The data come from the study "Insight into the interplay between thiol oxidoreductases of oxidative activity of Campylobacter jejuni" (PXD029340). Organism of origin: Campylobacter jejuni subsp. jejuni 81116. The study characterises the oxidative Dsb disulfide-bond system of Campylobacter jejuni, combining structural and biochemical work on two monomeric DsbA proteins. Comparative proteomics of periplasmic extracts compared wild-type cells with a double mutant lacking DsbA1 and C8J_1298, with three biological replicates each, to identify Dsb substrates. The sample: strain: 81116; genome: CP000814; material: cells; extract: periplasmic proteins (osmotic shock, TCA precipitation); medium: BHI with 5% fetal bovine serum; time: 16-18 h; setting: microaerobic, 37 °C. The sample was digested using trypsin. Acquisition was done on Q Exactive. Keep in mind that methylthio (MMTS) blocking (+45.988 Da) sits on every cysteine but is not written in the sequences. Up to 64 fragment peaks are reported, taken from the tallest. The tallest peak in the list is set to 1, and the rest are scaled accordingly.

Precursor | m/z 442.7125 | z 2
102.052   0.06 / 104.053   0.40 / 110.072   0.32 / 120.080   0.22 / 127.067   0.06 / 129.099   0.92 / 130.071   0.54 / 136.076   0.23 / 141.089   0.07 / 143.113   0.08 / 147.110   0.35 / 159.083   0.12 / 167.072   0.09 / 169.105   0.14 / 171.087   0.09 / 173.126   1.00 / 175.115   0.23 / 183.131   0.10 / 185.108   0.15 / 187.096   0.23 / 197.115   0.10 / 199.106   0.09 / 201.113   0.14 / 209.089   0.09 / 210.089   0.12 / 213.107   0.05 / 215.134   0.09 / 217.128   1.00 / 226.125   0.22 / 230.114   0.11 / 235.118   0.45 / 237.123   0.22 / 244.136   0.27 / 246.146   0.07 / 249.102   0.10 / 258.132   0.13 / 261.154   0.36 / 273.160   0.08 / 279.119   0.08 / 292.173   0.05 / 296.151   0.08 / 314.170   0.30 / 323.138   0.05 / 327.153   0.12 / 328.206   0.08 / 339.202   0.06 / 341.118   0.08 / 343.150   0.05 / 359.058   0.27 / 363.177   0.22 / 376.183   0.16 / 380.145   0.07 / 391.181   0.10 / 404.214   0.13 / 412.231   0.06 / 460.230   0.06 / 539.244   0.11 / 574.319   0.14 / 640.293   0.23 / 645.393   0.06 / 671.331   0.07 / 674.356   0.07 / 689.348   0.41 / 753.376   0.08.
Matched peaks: 104.053 [imm M] | 136.076 [imm Y] | 147.110 [y1] | 261.154 [y2] | 376.183 [y3] | 539.244 [y4] | 640.293 [y5] | 753.376 [y6]
Best match: MLTYDNK [very strong, 99%]
Modifications: none
Chemical formula: C38H61N9O13S
Calculated monoisotopic mass: 883.4110 Da
Share of listed intensity explained: 16%
Backbone bonds with an ion: 6 of 6
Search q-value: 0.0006
Measured neutral mass: 883.410 Da
Order not shown by the fragments: none